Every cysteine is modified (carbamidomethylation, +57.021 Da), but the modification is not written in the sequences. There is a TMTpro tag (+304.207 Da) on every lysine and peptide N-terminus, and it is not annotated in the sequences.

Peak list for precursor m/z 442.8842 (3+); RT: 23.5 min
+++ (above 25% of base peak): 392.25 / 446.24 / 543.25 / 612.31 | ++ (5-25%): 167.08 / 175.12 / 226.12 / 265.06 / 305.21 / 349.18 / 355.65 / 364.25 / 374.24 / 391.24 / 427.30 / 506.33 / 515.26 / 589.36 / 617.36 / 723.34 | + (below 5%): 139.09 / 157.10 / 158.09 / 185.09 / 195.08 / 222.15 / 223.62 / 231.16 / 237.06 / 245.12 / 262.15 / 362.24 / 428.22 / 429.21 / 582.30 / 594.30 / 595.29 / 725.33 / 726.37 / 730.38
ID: SPQPS[Phospho]PSSR [0.99]
Formula: C46[13C]7H89N14[15N]2O21P | Error: +0.5 ppm | Backbone bonds with an ion: 6 of 8 | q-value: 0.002 | Protein: FERM, ARHGEF and pleckstrin domain-containing protein 2 (FARP2, O94887) | Precursor neutral mass: 1325.631 Da | Order taken from the database: P2-Q3, P4-S5
Marked peaks: PS-CO internal 157.10, y1-NH3 158.09, PS-H2O internal 167.08, y1 175.12, PS internal 185.09, y4 2+ 223.62, PQ internal 226.12, PS[Phospho]-CO internal 237.06, y2-NH3 245.12, y2 262.15, PS[Phospho] internal 265.06, cleaved tag 305.21, y3 349.18, y6 2+ 355.65, a1 364.25, b1 392.25, y4-H2O 428.22, y4-NH3 429.21, y4 446.24, y5-H3PO4 515.26, a3 589.36, y6-H3PO4 612.31, b3 617.36

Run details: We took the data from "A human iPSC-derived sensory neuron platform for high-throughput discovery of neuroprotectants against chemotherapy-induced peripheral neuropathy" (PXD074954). The sample derives from Homo sapiens. Sample conditions: run type: fraction series; extract: Fe-NTA phosphopeptide enrichment; fraction: 9. Peptides were generated by digestion with trypsin. How were the spectra acquired? On Orbitrap Ascend, using HCD.